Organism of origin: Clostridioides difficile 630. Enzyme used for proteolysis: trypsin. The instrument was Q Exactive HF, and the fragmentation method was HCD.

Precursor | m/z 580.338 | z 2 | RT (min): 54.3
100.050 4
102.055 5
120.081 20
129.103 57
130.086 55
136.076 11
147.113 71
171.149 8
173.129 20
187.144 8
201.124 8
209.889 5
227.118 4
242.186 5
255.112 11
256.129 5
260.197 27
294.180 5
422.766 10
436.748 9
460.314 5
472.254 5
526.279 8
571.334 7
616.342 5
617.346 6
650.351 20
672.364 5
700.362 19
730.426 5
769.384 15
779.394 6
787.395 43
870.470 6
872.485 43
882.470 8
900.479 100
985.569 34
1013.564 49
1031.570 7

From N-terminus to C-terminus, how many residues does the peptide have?
Peptide length = 10 residues.

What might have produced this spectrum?
SLDRVESLLK
Probability correct: 0.99

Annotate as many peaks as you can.
147.113 [y(1)], 260.197 [y(2)], 460.314 [y(4)], 422.766 [y(7)(2+)], 201.124 [b(2)], 472.254 [b(4)], 700.362 [b(6)], 787.395 [b(7)], 900.479 [b(8)], 1013.564 [b(9)], 129.103 [y(1)-H2O], 130.086 [y(1)-NH3], 242.186 [y(2)-H2O], 769.384 [b(7)-H2O], 882.470 [b(8)-H2O], 173.129 [a(2)], 672.364 [a(6)], 872.485 [a(8)], 985.569 [a(9)], 571.334 [precursor-H2O(2+)], 102.055 [Imm-E]

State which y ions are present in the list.
y1, y2, y4 and y7.

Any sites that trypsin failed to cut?
1 missed, following R4.

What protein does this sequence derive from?
ABC superfamily ATP binding cassette transporter, ABC protein (tauB, A0A069AQX3), residues 105 to 114 (shared; other genes: 2).